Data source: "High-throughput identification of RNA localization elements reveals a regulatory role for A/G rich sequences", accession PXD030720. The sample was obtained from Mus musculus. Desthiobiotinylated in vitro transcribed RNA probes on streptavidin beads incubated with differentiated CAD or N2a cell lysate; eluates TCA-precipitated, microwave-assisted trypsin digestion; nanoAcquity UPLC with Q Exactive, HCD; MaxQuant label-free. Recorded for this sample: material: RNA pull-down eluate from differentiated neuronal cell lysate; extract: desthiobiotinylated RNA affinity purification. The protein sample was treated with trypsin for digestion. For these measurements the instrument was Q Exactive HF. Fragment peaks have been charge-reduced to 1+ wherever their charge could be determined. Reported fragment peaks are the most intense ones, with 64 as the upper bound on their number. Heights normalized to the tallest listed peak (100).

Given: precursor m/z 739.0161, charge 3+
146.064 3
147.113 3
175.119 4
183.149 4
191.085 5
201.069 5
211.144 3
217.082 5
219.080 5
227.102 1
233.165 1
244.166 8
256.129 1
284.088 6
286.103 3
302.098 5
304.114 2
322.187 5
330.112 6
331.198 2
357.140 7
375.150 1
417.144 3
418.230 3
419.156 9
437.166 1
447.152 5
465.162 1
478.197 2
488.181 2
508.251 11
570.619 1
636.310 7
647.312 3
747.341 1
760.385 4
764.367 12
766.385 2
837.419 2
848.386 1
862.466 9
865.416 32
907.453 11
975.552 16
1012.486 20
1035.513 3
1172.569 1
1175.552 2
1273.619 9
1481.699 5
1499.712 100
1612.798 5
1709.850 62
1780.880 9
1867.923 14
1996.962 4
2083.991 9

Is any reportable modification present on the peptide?
Modifications to report: none.

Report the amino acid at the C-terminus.
Lysine (K)

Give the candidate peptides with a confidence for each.
MSESAPLPETHQFGEGVSSPK - almost certain

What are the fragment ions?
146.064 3 ?
147.113 3 y1
175.119 4 ?
183.149 4 int(PL-28)
191.085 5 a2
201.069 5 b2-18
211.144 3 int(PL)
217.082 5 int(SE)
219.080 5 b2
227.102 1 int(PE)
233.165 1 ?
244.166 8 y2
256.129 1 int(SAP)
284.088 6 ?
286.103 3 int(SES-18)
302.098 5 ?
304.114 2 int(SES)
322.187 5 ?
330.112 6 b3-18
331.198 2 y3
357.140 7 ?
375.150 1 int(SESA)
417.144 3 b4-18
418.230 3 y4
419.156 9 ?
437.166 1 ?
447.152 5 ?
465.162 1 ?
478.197 2 ?
488.181 2 b5-18
508.251 11 ?
570.619 1 ?
636.310 7 ?
647.312 3 ?
747.341 1 ?
760.385 4 y8
764.367 12 ?
766.385 2 ?
837.419 2 ?
848.386 1 ?
862.466 9 ?
865.416 32 ?
907.453 11 y9
975.552 16 ?
1012.486 20 ?
1035.513 3 y10
1172.569 1 y11
1175.552 2 ?
1273.619 9 y12
1481.699 5 y14-18
1499.712 100 y14
1612.798 5 y15
1709.850 62 y16
1780.880 9 y17
1867.923 14 y18
1996.962 4 y19
2083.991 9 y20

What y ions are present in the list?
y1, y2, y3, y4, y8, y9, y10, y11, y12, y14, y15, y16, y17, y18, y19 and y20.

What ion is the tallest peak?
Assignment for m/z 1499.712: y14, i.e. the last 14 residues (PETHQFGEGVSSPK), charge 1+.

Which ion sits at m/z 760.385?
The ion y8 gives the peak at m/z 760.385; it corresponds to the last 8 residues (GEGVSSPK), charge 1+.

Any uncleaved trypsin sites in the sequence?
There are none.